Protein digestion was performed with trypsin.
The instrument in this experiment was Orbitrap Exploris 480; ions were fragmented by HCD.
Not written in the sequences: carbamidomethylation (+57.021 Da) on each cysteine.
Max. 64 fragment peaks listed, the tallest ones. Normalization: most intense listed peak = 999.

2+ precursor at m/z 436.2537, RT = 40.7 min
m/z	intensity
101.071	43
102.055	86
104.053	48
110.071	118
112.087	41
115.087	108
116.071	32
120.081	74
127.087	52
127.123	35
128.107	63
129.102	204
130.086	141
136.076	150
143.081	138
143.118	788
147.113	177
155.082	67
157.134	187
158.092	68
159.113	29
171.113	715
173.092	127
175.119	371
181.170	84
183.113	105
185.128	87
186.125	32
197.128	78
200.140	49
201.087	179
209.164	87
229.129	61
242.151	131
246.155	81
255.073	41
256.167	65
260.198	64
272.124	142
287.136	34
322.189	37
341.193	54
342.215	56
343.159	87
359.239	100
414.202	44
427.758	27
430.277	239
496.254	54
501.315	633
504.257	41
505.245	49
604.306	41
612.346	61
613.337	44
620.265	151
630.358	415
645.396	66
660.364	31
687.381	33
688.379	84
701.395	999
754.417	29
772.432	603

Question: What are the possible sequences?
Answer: VAAEAALAR - firm, 99%

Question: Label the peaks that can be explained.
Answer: imm E = 102.055 | imm R-NH3 = 112.087 | int AA-CO = 115.087 | int AA = 143.081 | a2 = 143.118 | int AL-CO = 157.134 | y1-NH3 = 158.092 | b2 = 171.113 | int AE-CO = 173.092 | y1 = 175.119 | int AL = 185.128 | int AE = 201.087 | y2-NH3 = 229.129 | b3 = 242.151 | y2 = 246.155 | int AAL = 256.167 | int AAE = 272.124 | y3-NH3 = 342.215 | int AAEA = 343.159 | y3 = 359.239 | y4 = 430.277 | y5 = 501.315 | y6-H2O = 612.346 | y6-NH3 = 613.337 | y6 = 630.358 | y7 = 701.395 | y8-H2O = 754.417 | y8 = 772.432